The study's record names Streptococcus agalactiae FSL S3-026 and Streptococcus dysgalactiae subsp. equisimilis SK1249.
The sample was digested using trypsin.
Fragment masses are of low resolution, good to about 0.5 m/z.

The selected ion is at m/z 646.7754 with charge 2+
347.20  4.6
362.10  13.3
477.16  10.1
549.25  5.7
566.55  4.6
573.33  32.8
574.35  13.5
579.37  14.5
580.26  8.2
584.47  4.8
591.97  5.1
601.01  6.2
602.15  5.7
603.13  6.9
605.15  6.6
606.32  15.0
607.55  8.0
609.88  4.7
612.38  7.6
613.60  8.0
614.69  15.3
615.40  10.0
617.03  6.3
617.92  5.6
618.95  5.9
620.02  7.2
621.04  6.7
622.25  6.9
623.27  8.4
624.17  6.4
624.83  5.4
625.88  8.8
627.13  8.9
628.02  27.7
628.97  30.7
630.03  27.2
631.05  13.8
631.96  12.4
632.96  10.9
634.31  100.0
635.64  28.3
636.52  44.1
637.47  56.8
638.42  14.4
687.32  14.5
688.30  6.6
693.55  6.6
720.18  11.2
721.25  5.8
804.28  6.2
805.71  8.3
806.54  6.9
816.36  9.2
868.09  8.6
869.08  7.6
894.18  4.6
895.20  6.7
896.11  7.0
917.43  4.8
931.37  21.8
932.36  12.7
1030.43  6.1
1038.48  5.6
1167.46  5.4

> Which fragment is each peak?
y3+ at 347.20, y5+ at 573.33, y6+ at 687.32, y7+ at 816.36, y8+ at 931.37, b3+ at 362.10, b4+ at 477.16, b5+ at 606.32, b6+ at 720.18, precursor-H2O++ at 637.47, y5+ isotope at 574.35, y6+ isotope at 688.30, b6+ isotope at 721.25, y8+ isotope at 932.36

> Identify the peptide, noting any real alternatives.
M(ox)DVDENPETAR (very strong)

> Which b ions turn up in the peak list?
b3, b4, b5 and b6.

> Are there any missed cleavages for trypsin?
No.